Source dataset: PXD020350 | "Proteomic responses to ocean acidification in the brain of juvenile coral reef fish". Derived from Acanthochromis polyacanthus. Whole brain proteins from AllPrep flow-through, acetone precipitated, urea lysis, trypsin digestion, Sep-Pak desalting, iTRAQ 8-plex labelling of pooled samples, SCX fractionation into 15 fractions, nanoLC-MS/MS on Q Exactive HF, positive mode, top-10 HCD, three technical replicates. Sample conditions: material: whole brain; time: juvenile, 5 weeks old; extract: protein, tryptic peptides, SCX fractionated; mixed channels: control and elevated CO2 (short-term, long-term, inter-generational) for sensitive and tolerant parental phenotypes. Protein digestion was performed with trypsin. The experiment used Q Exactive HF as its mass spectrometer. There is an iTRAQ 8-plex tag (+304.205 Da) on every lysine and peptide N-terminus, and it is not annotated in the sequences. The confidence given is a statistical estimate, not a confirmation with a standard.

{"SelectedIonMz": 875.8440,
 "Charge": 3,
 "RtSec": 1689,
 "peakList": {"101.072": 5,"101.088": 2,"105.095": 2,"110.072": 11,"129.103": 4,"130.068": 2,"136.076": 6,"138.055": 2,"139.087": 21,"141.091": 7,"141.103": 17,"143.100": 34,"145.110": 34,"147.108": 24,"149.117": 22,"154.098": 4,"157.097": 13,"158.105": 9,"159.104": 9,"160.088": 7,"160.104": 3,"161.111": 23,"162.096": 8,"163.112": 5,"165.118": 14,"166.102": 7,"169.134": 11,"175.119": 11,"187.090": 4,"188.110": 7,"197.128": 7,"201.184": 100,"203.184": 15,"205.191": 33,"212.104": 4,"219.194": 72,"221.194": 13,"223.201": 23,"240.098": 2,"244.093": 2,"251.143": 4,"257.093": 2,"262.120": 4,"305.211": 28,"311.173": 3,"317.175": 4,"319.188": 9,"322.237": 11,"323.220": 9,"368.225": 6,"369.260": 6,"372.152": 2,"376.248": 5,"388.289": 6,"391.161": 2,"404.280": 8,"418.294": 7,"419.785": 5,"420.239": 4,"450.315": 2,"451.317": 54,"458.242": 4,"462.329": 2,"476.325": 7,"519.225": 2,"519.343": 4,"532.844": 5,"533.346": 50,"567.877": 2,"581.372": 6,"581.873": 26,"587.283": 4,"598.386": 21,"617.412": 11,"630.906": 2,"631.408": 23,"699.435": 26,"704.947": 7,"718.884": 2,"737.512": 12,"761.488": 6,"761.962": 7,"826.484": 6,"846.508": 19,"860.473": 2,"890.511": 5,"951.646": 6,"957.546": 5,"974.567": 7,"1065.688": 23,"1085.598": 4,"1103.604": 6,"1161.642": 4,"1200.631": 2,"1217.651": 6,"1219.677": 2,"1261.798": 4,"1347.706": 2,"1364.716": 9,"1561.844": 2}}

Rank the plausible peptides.
KTLNPVFNEQFTFK (near certain)

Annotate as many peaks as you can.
[(101.072, "Imm-Q"), (305.211, "whole tag"), (311.173, "int. NPV"), (369.260, "b1^2"), (372.152, "int. NEQ"), (391.161, "int. FNE"), (419.785, "b2^2"), (451.317, "y1"), (458.242, "int. NPVF"), (476.325, "b3^2"), (533.346, "b4^2"), (581.873, "b5^2"), (587.283, "int. PVFNE"), (598.386, "y2"), (631.408, "b6^2"), (699.435, "y3"), (704.947, "b7^2"), (737.512, "b1"), (761.962, "b8^2"), (826.484, "b9^2"), (846.508, "y4"), (890.511, "b10^2"), (951.646, "b3"), (957.546, "y5-17"), (974.567, "y5"), (1065.688, "b4"), (1085.598, "y6-18"), (1103.604, "y6"), (1200.631, "y7-17"), (1217.651, "y7"), (1261.798, "b6"), (1364.716, "y8")]

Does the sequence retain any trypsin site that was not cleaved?
The number of missed sites is 1: after K1.

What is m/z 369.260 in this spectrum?
The peak at m/z 369.260 comes from b1^2, that is, the first residue (K), charge 2+.

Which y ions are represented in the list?
y1, y2, y3, y4, y5, y6, y7 and y8.

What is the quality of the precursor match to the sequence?
The computed m/z is 875.8438; the error is therefore +0.3 ppm.